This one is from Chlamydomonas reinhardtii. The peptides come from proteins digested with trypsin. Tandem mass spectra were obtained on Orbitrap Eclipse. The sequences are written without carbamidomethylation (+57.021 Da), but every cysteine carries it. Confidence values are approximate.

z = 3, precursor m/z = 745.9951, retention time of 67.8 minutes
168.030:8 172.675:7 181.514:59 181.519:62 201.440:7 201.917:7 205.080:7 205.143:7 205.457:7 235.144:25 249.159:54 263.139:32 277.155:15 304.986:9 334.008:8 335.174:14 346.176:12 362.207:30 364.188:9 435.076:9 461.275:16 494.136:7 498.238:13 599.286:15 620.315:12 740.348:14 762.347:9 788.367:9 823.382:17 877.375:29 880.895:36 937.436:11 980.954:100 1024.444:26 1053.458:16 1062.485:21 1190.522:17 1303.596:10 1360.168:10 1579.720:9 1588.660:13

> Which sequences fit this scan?
1. YVVVFNCSDQFDYTYMGK (99%)

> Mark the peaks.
{"235.144": "a2", "263.139": "b2", "335.174": "y3", "362.207": "b3", "461.275": "b4", "498.238": "y4", "599.286": "y5", "762.347": "y6", "877.375": "y7", "1024.444": "y8"}
Likely interfering peptide: LYSLDAGDVIHCLCFSPNR/3 at m/z 746.35, with b2 277.155, b3 364.188, y5 620.315, y8 1053.458, y9 1190.522, y10 1303.596